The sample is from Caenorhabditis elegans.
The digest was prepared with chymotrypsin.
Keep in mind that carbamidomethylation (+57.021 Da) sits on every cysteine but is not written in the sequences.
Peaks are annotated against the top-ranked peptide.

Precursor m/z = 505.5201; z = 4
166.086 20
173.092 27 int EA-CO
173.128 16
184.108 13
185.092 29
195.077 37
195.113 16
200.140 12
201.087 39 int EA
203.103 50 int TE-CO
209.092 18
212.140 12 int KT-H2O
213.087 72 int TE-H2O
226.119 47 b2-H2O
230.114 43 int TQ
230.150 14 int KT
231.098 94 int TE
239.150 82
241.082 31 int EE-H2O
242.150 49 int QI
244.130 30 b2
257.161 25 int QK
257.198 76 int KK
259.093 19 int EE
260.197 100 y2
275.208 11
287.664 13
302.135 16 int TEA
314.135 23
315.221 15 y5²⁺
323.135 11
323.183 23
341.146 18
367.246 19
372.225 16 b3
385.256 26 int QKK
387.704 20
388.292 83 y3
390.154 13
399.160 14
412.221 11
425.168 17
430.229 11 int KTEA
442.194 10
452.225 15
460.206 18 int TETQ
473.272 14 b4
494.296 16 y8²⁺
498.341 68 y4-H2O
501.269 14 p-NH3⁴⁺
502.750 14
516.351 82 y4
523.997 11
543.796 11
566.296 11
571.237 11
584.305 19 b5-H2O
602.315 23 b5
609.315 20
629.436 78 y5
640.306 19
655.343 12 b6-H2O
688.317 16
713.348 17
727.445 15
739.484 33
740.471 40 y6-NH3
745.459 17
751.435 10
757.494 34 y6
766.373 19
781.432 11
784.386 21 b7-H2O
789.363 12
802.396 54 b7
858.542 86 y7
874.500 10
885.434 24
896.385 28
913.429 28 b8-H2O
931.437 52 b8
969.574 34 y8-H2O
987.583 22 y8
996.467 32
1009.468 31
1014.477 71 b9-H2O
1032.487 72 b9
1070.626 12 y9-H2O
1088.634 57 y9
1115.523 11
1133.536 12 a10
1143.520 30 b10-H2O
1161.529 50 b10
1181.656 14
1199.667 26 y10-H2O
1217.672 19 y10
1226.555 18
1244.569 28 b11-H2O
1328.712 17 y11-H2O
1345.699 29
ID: DKKTEAEETETQIQKKL, confident
Modified residues: none; Mass error: -0.9 ppm; From protein: Probable U3 small nucleolar RNA-associated protein 11 (C16C10.2, Q09462); Protein positions: 84-100; Measured neutral mass: 2018.051 Da; Residues the ladder does not order: D1-K2, A6-E7, K16-L17